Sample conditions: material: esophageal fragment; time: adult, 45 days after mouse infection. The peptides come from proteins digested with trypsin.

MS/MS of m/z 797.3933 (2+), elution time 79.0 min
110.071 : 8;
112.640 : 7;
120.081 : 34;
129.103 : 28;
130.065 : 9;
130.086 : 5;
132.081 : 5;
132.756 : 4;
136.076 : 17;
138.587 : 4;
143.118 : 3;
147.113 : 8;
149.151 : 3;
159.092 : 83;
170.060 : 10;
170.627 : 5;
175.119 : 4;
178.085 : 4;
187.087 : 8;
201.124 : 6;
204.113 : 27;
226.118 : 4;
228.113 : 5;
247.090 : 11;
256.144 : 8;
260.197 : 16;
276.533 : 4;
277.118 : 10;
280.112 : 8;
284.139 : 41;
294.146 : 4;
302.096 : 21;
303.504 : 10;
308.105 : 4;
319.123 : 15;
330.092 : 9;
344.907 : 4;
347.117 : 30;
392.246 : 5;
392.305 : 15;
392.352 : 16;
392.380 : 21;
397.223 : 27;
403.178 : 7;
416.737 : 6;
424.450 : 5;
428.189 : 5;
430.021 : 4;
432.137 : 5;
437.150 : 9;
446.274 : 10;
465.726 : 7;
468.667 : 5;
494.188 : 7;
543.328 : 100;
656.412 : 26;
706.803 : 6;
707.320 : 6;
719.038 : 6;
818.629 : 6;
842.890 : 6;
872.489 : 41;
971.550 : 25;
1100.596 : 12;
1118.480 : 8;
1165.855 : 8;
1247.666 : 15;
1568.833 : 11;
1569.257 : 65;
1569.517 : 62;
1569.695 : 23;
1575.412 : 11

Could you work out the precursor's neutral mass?
From (m/z − 1.00728) × 2 we get 1592.772 Da.

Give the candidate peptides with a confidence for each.
- WC(+57.02)FEVTDLPWIK (prob. 0.99)

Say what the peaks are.
120.081 = immonium F, 129.103 = y1-H2O, 130.086 = y1-NH3, 147.113 = y1, 159.092 = immonium W, 260.197 = y2, 319.123 = a2, 347.117 = b2, 397.223 = int. LPW, 437.150 = int. C(+57.02)FE, 446.274 = y3, 494.188 = b3, 543.328 = y4, 656.412 = y5, 872.489 = y7, 971.550 = y8, 1100.596 = y9, 1247.666 = y10